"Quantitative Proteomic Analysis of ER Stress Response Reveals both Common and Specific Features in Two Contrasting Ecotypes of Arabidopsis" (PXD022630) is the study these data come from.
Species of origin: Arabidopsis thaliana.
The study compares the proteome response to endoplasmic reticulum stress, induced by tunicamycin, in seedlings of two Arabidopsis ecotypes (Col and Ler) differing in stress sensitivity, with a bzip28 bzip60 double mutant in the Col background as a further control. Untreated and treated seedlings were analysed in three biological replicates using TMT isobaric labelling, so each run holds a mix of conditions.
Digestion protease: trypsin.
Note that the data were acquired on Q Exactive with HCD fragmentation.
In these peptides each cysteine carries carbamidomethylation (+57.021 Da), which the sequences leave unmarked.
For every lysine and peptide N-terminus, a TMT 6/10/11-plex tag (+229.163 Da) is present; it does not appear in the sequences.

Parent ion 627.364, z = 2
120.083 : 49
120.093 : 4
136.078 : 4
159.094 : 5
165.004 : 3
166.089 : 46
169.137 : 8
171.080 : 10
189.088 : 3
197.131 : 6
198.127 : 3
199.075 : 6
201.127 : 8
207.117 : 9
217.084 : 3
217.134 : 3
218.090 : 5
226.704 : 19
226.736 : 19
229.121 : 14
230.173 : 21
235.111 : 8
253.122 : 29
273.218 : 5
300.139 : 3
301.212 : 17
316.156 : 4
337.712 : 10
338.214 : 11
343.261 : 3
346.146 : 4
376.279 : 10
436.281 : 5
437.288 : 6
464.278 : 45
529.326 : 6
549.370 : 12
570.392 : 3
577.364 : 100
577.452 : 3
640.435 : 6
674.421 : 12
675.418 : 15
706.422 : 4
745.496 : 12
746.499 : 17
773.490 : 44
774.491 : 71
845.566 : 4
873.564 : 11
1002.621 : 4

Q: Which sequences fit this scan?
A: AYLPVVESF (prob. 99%)

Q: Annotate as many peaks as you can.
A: F immonium = 120.083; Y immonium = 136.078; y1 = 166.089; int(PV-CO) = 169.137; int(ES-CO) = 189.088; int(PV) = 197.131; int(ES-H2O) = 199.075; int(VE-CO) = 201.127; int(ES) = 217.084; int(VE) = 229.121; tag ion = 230.173; y2-H2O = 235.111; y2 = 253.122; a1 = 273.218; b1 = 301.212; int(VES) = 316.156; a2 = 436.281; b2 = 464.278; a3 = 549.370; b3 = 577.364; b4 = 674.421; a5 = 745.496; b5 = 773.490

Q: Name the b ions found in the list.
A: b1, b2, b3, b4 and b5.

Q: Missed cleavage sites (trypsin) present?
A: Count: 0.

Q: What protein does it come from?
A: Elongation factor 2 (LOS1, Q9ASR1), residues 771 to 779 (not unique: other genes encoding it, 6).

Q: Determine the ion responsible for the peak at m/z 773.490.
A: m/z: 773.490 | Ion: b5 | Description: the first 5 residues (AYLPV), charge 1+